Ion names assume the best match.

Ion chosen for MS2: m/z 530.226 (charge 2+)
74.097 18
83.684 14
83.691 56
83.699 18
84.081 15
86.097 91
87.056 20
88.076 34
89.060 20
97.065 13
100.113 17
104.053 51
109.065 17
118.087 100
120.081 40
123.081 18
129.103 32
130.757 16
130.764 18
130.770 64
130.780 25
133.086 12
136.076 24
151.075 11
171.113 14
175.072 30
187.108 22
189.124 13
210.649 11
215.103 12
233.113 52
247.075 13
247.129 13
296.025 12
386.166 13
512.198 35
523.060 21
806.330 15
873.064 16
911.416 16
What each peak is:
- 118.09: y1
- 233.11: y2
- 104.05: immonium M
- 120.08: immonium F
- 136.08: immonium Y
- 87.06: immonium N
- 386.17: b4
- 215.10: y2-H2O
Suggested sequence: SPNSYFMDV
ID confidence: 0.90
Competing matches: -
Calculated mass: 1058.4379 Da
Bond coverage: 3 of 8
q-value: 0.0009
Neutral mass: 1058.437 Da
Order not fixed by the main ion series: S1-S4, Y5-M7

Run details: Organism: Homo sapiens. Sample conditions: material: leukemic blasts; clinical group: acute myeloid leukemia; extract: MHC class I peptides. Enzyme field: none; sample not digested. Data acquired on Q Exactive HF.